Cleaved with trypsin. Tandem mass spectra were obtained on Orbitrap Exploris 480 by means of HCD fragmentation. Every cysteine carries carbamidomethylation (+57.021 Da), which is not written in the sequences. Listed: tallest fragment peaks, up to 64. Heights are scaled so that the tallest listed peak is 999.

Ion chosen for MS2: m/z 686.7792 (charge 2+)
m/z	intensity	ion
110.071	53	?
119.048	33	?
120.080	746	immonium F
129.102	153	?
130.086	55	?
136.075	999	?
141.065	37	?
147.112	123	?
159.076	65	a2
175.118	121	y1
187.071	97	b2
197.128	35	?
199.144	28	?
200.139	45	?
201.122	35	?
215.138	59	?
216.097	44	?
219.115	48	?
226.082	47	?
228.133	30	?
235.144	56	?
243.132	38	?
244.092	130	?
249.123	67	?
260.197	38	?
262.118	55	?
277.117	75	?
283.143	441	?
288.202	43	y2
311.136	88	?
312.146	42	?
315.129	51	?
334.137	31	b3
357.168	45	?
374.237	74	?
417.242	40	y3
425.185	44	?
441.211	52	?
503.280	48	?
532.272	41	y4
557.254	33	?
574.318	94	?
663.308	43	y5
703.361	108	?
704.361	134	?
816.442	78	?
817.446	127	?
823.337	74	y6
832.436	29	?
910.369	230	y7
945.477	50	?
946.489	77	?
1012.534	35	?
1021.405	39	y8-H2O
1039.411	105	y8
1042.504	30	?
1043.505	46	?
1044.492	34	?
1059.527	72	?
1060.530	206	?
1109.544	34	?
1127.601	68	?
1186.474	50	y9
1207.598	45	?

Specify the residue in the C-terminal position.
R, that is, arginine.

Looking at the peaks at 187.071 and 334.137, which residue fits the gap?
The match is phenylalanine (F): gap 147.066, residue mass 147.068.

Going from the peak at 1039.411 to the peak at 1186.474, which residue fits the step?
The peaks are 147.063 apart, matching phenylalanine (F) with residue mass 147.068.

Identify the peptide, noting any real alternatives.
GEFESCMDELR
Probability correct: 99%
Probable co-eluting peptide: YFNELEAENIK [z=2] - 147.112 [y1], 260.197 [y2], 311.136 [b2], 374.237 [y3], 503.280 [y4], 574.318 [y5], 703.361 [y6], 816.442 [y7], 945.477 [y8], 1059.527 [y9]